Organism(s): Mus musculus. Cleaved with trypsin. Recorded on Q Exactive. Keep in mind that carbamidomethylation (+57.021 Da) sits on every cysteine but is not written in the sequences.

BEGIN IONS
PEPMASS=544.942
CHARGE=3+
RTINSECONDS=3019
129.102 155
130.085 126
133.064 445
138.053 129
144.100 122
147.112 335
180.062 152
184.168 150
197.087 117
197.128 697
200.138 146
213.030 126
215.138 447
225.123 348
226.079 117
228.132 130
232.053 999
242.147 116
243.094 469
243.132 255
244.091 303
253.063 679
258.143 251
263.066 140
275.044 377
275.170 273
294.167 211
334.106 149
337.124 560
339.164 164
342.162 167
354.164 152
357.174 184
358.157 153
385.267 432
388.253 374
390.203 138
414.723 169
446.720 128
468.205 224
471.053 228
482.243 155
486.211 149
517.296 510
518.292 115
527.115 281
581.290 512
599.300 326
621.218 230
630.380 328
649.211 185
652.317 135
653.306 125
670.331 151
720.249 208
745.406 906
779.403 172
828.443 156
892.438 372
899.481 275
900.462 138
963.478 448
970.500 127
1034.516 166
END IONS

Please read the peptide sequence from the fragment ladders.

Precursor: m/z 544.942; charge: 3+; neutral mass: 1631.804 Da.

The y series is read from the C-terminus and starts from water plus a proton (19.018):
y1 147.112: +128.094 = K
y2 275.170: +128.058 = Q
y3 388.253: +113.083 = L/I
y4 517.296: +129.043 = E
y5 630.380: +113.084 = L/I
y6 745.406: +115.026 = D
y7 892.438: +147.032 = M(+15.99)
y8 963.478: +71.040 = A
y9 1034.516: +71.038 = A
The whole peptide (MH+) lies 598.30 above the last y ion, matching a stretch of undetermined residues

b series read N-terminus first; origin at a proton (1.007):
b2 243.132: +242.125 = possibly E + L/I, or K + N
b(n) 599.300: +356.168 = a stretch of undetermined residues
b(n) 670.331: +71.031 = A

Together the steps give [242.125 Da][356.168 Da]AAM[+15.9949]DLELQK, with each open stretch written as its mass. I and L are not distinguished.

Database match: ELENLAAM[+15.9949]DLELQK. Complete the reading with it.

- EL: calculated 242.127, observed 242.125
- ENL: calculated 356.170, observed 356.168
Whole peptide: calculated 1631.808 Da, measured 1631.804.

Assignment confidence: 99%
Peaks accounted for:
m/z 745.406: y_6
m/z 581.290: b_5-H2O
m/z 517.296: y_4
m/z 963.478: y_8
m/z 215.138: a_2
m/z 388.253: y_3
m/z 892.438: y_7
m/z 225.123: b_2-H2O
m/z 147.112: y_1
m/z 630.380: y_5
m/z 599.300: b_5
m/z 244.091: internal-EN
m/z 899.481: y_8-CH4SO
m/z 275.170: y_2
m/z 243.132: b_2
m/z 258.143: y_2-NH3
m/z 468.205: b_4-H2O
m/z 357.174: internal-LEN
m/z 414.723: y_7-CH4SO²⁺
m/z 1034.516: y_9
m/z 339.164: internal-LEN-H2O
m/z 828.443: y_7-CH4SO
m/z 129.102: y_1-H2O
m/z 482.243: y_8²⁺
m/z 358.157: internal-DLE
m/z 354.164: b_3-H2O
m/z 670.331: b_6
m/z 334.106: internal-AM[+15.9949]D
m/z 200.138: internal-NL-CO
m/z 228.132: internal-NL
m/z 446.720: y_7²⁺
m/z 130.085: y_1-NH3
m/z 653.306: b_6-NH3
m/z 226.079: internal-EN-H2O
m/z 242.147: internal-LQ